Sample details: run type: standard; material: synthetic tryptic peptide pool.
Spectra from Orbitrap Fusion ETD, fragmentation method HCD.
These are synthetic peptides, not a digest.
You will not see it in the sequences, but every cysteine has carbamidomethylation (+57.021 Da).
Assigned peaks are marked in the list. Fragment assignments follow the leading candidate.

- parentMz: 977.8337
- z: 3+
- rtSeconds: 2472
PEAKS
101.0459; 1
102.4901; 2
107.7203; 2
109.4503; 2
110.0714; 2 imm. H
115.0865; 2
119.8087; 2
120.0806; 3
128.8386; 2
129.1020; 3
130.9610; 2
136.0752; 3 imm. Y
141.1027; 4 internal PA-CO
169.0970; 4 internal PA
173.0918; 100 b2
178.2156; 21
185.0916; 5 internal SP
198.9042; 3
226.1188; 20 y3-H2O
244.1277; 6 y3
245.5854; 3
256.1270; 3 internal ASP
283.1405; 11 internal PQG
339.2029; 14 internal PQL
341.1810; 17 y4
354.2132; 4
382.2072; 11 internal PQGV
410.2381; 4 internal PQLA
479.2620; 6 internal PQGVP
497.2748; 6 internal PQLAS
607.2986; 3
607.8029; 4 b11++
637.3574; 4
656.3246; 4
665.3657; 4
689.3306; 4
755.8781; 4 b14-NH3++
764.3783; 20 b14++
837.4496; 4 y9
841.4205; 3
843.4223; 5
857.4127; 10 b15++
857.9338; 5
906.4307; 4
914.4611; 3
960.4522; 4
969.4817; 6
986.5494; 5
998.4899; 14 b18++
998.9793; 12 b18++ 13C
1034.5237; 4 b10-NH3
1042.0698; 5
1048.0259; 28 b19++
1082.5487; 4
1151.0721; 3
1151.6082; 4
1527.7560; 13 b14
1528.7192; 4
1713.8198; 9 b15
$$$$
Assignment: TALSNSPHSRYLAEWPQGVPQLASPAPG
Probability correct: 0.90
Precursor mass error: +4.0 ppm | Matched intensity: 73% | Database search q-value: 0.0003 | Neutral mass: 2930.479 Da | Termini: one end was not made by the enzyme | Stretches of unproven order: T1-A2, L3-Y11, L12-E14, P16-G18, P20-S24, A26-G28